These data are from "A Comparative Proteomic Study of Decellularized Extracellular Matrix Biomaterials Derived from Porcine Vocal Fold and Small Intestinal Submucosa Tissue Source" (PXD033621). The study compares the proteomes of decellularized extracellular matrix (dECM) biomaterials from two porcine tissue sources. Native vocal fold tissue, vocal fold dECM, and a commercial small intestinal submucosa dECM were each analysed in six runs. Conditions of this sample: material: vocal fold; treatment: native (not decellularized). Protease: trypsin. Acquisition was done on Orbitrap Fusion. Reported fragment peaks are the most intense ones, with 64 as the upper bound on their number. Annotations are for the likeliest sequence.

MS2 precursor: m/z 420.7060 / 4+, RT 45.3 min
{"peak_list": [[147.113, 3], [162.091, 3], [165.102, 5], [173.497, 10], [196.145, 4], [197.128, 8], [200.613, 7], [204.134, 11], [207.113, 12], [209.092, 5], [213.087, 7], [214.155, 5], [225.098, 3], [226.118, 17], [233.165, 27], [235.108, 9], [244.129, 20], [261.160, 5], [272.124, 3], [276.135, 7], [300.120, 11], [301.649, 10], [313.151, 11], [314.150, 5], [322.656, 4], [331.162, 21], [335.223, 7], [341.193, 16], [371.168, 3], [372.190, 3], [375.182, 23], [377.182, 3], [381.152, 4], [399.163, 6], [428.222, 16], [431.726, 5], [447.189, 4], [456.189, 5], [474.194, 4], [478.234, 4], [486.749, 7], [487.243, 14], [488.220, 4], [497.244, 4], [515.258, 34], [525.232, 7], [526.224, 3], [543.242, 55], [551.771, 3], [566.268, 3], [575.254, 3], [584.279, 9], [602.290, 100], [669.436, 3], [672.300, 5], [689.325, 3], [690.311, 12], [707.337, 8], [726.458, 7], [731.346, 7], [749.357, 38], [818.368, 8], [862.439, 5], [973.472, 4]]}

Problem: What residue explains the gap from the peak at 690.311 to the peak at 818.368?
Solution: The two peaks differ by 128.057; this matches glutamine (Q), residue mass 128.059.

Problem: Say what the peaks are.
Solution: 147.113 -> y1; 204.134 -> y2; 341.193 -> y3; 515.258 -> y5; 602.290 -> y6; 301.649 -> y6²⁺; 749.357 -> y7; 375.182 -> y7²⁺; 862.439 -> y8; 431.726 -> y8²⁺; 244.129 -> b2; 331.162 -> b3; 543.242 -> b5; 272.124 -> b5²⁺; 690.311 -> b6; 818.368 -> b7; 497.244 -> y5-H2O; 584.279 -> y6-H2O; 731.346 -> y7-H2O; 973.472 -> y9-NH3; 486.749 -> y9-H2O²⁺; 487.243 -> y9-NH3²⁺; 226.118 -> b2-H2O; 313.151 -> b3-H2O; 525.232 -> b5-H2O; 672.300 -> b6-H2O; 207.113 -> int(FS-CO); 213.087 -> int(PD); 225.098 -> int(SH); 233.165 -> int(LF-CO); 235.108 -> int(FS); 261.160 -> int(LF); 276.135 -> int(FQ); 300.120 -> int(SPD); 399.163 -> int(SSSH); 447.189 -> int(SPDF)

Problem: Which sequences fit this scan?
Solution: DKSPDFQLFSSSHGK, 99%